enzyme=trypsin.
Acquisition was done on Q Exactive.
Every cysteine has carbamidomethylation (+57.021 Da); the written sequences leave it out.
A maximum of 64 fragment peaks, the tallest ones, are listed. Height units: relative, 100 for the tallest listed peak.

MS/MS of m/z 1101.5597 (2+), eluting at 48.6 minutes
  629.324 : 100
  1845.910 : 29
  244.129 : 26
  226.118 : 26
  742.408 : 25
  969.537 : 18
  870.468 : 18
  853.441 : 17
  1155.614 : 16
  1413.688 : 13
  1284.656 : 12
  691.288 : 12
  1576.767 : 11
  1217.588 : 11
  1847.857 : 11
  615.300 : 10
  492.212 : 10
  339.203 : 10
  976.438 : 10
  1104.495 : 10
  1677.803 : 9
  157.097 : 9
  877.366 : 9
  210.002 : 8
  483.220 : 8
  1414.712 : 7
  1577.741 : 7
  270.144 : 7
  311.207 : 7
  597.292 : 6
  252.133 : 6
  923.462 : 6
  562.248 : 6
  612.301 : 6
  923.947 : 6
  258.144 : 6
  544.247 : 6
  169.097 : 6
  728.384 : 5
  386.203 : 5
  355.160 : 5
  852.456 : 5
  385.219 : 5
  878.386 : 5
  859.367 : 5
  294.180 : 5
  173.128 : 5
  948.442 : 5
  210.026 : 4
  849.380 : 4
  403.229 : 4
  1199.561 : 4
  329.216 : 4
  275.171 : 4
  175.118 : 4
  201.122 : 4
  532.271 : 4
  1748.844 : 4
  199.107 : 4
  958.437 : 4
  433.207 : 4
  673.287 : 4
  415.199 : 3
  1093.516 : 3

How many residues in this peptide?
Number of residues: 19.

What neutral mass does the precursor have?
Neutral mass = 2 × (m/z − 1.00728) = 2201.105 Da.

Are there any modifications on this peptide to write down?
No, nothing to report.

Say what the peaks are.
y2+ +QK = 275.17 | y3+ +Q = 403.23 | y4+ +E = 532.27 | y5+ +P = 629.32 | y6+ +L = 742.41 | y7+ +Q = 870.47 | y8+ +V = 969.54 | y9+ +W = 1155.61 | y10+ +E = 1284.66 | y11+ +E = 1413.69 | y12+ +Y = 1576.77 | y13+ +T = 1677.80 | y14+ +A = 1748.84 | y15+ +P = 1845.91 | b2+ +GV = 157.10 | b3+ +S = 244.13 | y2-NH3+ = 258.14 | y3-H2O+ = 385.22 | y3-NH3+ = 386.20 | y5-NH3+ = 612.30 | y7-H2O+ = 852.46 | y7-NH3+ = 853.44 | b3-H2O+ = 226.12 | b4-H2O+ = 339.20 | internal PA = 169.10 | internal SL-CO = 173.13 | internal SL = 201.12 | internal PAT-H2O = 252.13 | internal PAT = 270.14 | internal PEQ = 355.16 | internal EWV = 415.20 | internal PATY = 433.21 | internal PEQQ = 483.22 | internal PATYE = 562.25 | internal PATYEE = 691.29

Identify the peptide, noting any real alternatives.
GVSLPATYEEWVQLPEQQK (confident, 99%)